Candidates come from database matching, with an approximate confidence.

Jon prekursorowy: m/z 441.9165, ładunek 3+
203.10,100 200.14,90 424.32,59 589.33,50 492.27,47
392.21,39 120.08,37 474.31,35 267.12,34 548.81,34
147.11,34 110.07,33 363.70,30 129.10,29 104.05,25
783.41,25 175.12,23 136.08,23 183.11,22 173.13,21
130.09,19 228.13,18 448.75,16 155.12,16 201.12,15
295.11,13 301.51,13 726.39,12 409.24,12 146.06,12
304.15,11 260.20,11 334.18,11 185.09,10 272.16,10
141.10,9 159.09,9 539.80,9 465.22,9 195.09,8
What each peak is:
110.07: imm(H)
173.13: internal LS-CO
175.12: y1
183.11: internal LS-H2O
195.09: internal GH
200.14: a2
201.12: internal LS
228.13: b2
363.70: y6^2+
392.21: y7^2+
448.75: y8^2+
474.31: y4
492.27: y9^2+
539.80: y10-H2O^2+
548.81: y10^2+
589.33: y5
726.39: y6
783.41: y7
First choice: NLLSLGHN[Deamidated]SIVR [0.99]
Modified residues: deamidation on N8
Formula: C57H98N18O18
Calculated monoisotopic mass: 1322.7306 Da
Share of listed intensity explained: 51%
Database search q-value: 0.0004
Organism: Gallus gallus

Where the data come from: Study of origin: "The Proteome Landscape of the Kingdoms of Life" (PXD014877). Experimental condition: organism: Gallus gallus; fraction: high-pH fraction 7. Proteolytic enzyme: trypsin. Acquisition: HCD on Q Exactive.